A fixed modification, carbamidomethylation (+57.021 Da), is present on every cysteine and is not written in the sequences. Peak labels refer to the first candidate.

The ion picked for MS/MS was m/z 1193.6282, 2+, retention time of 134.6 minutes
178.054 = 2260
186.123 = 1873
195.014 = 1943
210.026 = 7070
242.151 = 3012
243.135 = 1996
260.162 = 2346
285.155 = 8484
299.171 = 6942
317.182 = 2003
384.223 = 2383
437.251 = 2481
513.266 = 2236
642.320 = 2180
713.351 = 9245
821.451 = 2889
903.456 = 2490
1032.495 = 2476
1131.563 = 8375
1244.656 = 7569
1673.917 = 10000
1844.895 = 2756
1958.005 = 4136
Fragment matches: 260.162: y2; 317.182: y3; 1673.917: y16; 285.155: b3; 384.223: b4; 513.266: b5; 642.320: b6; 713.351: b7; 242.151: y2-H2O; 243.135: y2-NH3; 299.171: y3-H2O
Hits:
1. AVNVEEAPSDFKVTGAEVILGQI, 90%
Formula: C106H172N26O36; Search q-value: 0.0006; Precursor neutral mass: 2385.242 Da; Residues the ladder does not order: A1-N3, P8-L20, Q22-I23

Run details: Organism(s): Arabidopsis thaliana. The sample: material: purified mitochondria from flowers; dose: 100 mM KCl. The enzyme used for digestion was trypsin. Analysis was carried out on Q Exactive.